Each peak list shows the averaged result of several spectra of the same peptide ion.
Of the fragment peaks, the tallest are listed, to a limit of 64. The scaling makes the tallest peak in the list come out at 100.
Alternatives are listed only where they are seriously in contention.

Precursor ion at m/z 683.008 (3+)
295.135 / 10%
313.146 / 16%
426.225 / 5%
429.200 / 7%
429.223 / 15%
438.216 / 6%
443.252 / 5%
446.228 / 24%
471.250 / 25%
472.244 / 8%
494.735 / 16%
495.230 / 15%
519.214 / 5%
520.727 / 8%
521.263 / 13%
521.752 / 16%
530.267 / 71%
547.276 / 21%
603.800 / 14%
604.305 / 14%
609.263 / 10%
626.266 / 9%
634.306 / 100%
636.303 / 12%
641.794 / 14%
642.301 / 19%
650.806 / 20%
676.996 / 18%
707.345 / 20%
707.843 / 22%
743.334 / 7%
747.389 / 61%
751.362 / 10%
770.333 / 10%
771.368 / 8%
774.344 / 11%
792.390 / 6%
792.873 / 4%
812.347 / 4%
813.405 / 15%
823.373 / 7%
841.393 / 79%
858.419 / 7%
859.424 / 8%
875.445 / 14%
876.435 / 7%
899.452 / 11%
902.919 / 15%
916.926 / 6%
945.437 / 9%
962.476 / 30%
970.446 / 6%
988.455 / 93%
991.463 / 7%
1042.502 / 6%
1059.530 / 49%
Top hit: KSPSAPDSAFPSQLSTPSSR
Confidence in the match: highly likely
Modifications: none; Calculated mass: 2046.0018 Da; Matched intensity: 83%
Peak annotations:
m/z 634.306: y(6)
m/z 988.455: b(10)
m/z 841.393: b(9)
m/z 530.267: y(10) 2+
m/z 747.389: y(7)
m/z 1059.530: y(10)
m/z 962.476: y(9)
m/z 471.250: b(5)
m/z 446.228: y(4)
m/z 707.843: b(14) 2+ M+1
m/z 547.276: y(5)
m/z 707.345: b(14) 2+
m/z 650.806: b(13) 2+
m/z 642.301: b(13)-H2O 2+ M+1
m/z 676.996: prec-H2O 3+
m/z 313.146: internal-PSQ
m/z 494.735: b(10) 2+
m/z 521.752: y(10)-NH3 2+
m/z 813.405: a(9)
m/z 429.223: y(8)-H2O 2+
m/z 495.230: b(10) 2+ M+1
m/z 875.445: y(8)
m/z 604.305: y(11) 2+ M+1
m/z 641.794: b(13)-H2O 2+
m/z 603.800: y(11) 2+
m/z 521.263: y(10)-H2O 2+
m/z 295.135: internal-PSQ-H2O
m/z 429.200: y(4)-NH3
m/z 858.419: y(8)-NH3
m/z 876.435: y(8) M+1
m/z 970.446: b(10)-H2O
m/z 1042.502: y(10)-NH3
m/z 443.252: a(5)
m/z 426.225: internal-PSQL
m/z 792.873: b(16)-NH3 2+

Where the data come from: Sample: Zea mays. MS2 fragmentation method: CID.